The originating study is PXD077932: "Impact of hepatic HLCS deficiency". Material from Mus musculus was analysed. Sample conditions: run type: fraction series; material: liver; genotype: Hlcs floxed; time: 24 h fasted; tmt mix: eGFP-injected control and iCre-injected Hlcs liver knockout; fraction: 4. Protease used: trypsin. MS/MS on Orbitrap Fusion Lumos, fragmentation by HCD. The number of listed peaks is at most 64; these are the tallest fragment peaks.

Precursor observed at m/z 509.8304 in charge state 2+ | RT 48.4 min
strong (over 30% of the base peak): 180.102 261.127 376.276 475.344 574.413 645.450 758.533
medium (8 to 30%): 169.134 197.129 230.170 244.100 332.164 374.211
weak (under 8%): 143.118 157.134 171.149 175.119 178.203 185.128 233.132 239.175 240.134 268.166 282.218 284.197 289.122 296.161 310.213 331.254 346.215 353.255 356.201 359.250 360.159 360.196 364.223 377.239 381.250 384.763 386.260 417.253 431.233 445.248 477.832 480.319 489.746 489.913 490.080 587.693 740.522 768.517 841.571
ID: LM[Oxidation]LAVVK[TMT6plex] (prob. 0.99)
Elemental formula: C44[13C]4H88N9[15N]O11S
Monoisotopic mass: 1017.6459 Da
Precursor mass error: +0.3 ppm
Backbone bonds with an ion: 5 of 6
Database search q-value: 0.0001
Stretches of unproven order: L1-M2
Assignments: 157.134 LA-CO internal, 185.128 LA internal, 197.129 b(2)-CH4SO, 230.170 cleaved tag, 233.132 a(2), 261.127 b(2), 284.197 LAV internal, 310.213 b(3)-CH4SO, 332.164 M[Oxidation]LA internal, 346.215 a(3), 356.201 b(3)-H2O, 359.250 y(1)-NH3, 374.211 b(3), 376.276 y(1), 381.250 b(4)-CH4SO, 417.253 a(4), 431.233 M[Oxidation]LAV internal, 445.248 b(4), 475.344 y(2), 477.832 parent-CH4SO^2, 480.319 b(5)-CH4SO, 574.413 y(3), 645.450 y(4), 758.533 y(5), 841.571 y(6)-CH4SO